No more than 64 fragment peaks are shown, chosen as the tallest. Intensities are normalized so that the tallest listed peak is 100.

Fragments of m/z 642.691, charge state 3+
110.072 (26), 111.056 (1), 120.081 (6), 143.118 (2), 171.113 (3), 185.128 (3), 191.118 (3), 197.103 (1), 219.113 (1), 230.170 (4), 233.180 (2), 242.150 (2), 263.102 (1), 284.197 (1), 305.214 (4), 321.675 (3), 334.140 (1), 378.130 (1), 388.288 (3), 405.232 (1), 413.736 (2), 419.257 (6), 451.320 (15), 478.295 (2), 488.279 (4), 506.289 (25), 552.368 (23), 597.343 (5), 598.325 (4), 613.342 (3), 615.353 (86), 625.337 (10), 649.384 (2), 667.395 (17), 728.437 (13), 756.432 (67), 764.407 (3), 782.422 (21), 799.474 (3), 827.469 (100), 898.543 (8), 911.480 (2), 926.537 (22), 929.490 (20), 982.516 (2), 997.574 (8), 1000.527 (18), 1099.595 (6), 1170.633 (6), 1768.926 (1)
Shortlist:
1. [+304.2071]-NSHIAVAFDDTK[+304.2071]: very strong, 99%
Elemental formula: C73[13C]14H138N18[15N]4O26 | Calculated monoisotopic mass: 1925.0504 Da | Backbone bonds with an ion: 10 of 11 | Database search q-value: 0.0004 | Precursor neutral mass: 1925.051 Da | Residues the ladder does not order: H3-I4
Peak annotations:
- 110.072: imm(H)
- 120.081: imm(F)
- 143.118: AV-CO internal
- 171.113: AV internal
- 185.128: IA internal
- 191.118: AF-CO internal
- 219.113: AF internal
- 242.150: AVA internal
- 263.102: FD internal
- 284.197: IAV internal
- 305.214: whole tag
- 334.140: AFD internal
- 378.130: FDD internal
- 405.232: b5-H2O++
- 419.257: b1
- 451.320: y1
- 478.295: a2
- 488.279: b2-H2O
- 506.289: b2
- 552.368: y2
- 615.353: a3
- 625.337: b3-H2O
- 649.384: y3-H2O
- 667.395: y3
- 728.437: a4
- 756.432: b4
- 764.407: y4-H2O
- 782.422: y4
- 799.474: a5
- 827.469: b5
- 898.543: a6
- 911.480: y5-H2O
- 926.537: b6
- 929.490: y5
- 982.516: y6-H2O
- 997.574: b7
- 1000.527: y6
- 1099.595: y7
- 1170.633: y8

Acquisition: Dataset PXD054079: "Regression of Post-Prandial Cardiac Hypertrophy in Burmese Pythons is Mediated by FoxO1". This sample is of Python bivittatus origin. Recorded for this sample: material: heart ventricle tissue; mixed: pooled feeding timepoints (TMT multiplex). The protease here was trypsin. Mass spectrometer used: Q Exactive HF-X. Where isotope peaks gave a fragment's charge, it was converted to its singly charged m/z.